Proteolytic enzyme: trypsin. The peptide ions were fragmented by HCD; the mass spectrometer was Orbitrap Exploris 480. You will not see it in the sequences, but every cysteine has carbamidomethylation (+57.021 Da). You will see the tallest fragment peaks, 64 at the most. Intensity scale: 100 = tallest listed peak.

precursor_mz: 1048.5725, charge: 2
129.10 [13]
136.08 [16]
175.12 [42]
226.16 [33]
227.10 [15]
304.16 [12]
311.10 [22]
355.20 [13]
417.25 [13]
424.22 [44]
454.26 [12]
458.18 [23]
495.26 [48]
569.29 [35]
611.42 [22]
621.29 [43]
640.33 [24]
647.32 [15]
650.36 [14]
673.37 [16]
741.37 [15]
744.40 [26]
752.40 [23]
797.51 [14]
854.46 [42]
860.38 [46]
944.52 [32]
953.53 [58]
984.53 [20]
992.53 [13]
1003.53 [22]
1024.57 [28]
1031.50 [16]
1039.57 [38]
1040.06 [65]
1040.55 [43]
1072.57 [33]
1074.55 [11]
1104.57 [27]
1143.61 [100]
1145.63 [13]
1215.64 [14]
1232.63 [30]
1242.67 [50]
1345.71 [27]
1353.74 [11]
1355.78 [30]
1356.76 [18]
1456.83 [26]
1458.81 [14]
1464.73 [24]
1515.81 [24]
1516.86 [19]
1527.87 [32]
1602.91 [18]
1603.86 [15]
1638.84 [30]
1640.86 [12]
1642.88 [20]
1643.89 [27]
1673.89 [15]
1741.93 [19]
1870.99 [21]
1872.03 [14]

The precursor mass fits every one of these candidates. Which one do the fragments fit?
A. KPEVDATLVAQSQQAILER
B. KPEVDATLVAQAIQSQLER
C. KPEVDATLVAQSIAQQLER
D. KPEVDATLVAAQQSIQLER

C fits best.

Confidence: 99%
Interpreted peaks: [(175.12, "y1"), (304.16, "y2"), (417.25, "y3"), (673.37, "y5"), (744.40, "y6"), (944.52, "y8"), (1072.57, "y9"), (1143.61, "y10"), (1242.67, "y11"), (1355.78, "y12"), (1456.83, "y13"), (1527.87, "y14"), (1642.88, "y15"), (1741.93, "y16"), (1870.99, "y17"), (984.53, "y18²⁺"), (226.16, "b2"), (355.20, "b3"), (454.26, "b4"), (569.29, "b5"), (640.33, "b6"), (741.37, "b7"), (854.46, "b8"), (953.53, "b9"), (1024.57, "b10"), (1039.57, "p-H2O²⁺"), (1040.06, "p-NH3²⁺"), (227.10, "internal PE"), (1643.89, "y15+i")]